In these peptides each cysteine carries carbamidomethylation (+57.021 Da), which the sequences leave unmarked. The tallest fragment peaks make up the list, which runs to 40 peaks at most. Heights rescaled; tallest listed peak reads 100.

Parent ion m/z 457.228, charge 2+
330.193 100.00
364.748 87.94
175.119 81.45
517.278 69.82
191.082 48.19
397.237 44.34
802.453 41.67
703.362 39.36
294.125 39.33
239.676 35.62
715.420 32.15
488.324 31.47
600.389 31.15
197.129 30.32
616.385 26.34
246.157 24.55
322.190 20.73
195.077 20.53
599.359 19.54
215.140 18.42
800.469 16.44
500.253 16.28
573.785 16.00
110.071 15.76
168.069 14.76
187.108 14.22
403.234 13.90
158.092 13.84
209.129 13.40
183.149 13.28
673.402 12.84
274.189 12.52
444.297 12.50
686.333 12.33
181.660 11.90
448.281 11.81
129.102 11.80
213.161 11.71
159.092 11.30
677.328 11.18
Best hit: HVTSQDAR (0.55) or other (0.45)
Observed mass: 912.441 Da
Fragment matches: [(175.119, "y1"), (246.157, "y2"), (677.328, "y6"), (158.092, "y1-NH3"), (110.071, "Imm-H")]

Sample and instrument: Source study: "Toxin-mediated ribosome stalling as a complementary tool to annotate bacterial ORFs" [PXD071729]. The sample was obtained from Mycobacterium tuberculosis H37Rv. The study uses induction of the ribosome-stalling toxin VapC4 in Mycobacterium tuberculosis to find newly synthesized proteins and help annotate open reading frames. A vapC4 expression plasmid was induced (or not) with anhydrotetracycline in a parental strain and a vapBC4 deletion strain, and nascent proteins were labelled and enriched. Digest: trypsin. Data acquired on Orbitrap Eclipse.